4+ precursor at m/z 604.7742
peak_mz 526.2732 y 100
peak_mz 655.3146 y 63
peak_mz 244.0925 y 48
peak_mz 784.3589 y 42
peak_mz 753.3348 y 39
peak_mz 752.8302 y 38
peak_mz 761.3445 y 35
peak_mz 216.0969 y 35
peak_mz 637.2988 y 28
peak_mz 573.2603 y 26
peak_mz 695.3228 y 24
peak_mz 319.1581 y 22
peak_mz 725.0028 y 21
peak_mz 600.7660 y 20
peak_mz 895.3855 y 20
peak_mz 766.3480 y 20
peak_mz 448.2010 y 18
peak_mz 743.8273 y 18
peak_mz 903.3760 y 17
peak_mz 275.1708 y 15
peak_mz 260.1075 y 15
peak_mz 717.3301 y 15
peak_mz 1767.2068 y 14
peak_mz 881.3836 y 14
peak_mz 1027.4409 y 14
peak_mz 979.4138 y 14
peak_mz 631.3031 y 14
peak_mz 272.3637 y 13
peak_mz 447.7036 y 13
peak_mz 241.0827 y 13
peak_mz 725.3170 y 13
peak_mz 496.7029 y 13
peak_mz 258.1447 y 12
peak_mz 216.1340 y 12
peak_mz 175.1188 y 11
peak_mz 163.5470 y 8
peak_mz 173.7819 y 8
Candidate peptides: {"NESKDDVDKMQVDQEEGGHQK": "high"}
Modified residues: none
Monoisotopic mass: 2415.0608 Da
Bond coverage: 8 of 20
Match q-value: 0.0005
Species: Zalophus californianus
Measured neutral mass: 2415.068 Da
Peak annotations: 216.0969 [a2], 216.1340 [internal-SK], 244.0925 [b2], 258.1447 [y2-17], 260.1075 [internal-MQ], 275.1708 [y2], 319.1581 [y6-18^2+], 447.7036 [y8-18^2+], 448.2010 [y8-17^2+], 526.2732 [y5], 637.2988 [y6-18], 655.3146 [y6], 695.3228 [b12^2+], 725.0028 [y19^3+], 743.8273 [b13-18^2+], 752.8302 [b13^2+], 753.3348 [b13^2+ isotope], 766.3480 [y7-18], 784.3589 [y7], 881.3836 [b15^2+], 895.3855 [y8-17], 903.3760 [b8], 1027.4409 [y9]

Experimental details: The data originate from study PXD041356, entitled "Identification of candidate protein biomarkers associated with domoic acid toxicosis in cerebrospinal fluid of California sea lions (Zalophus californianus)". Origin (species): Zalophus californianus. The sample: material: cerebrospinal fluid; setting: stranded animals in rehabilitation, collected post-mortem. The digest was prepared with trypsin. The mass spectrometer used for acquisition was Orbitrap Fusion Lumos.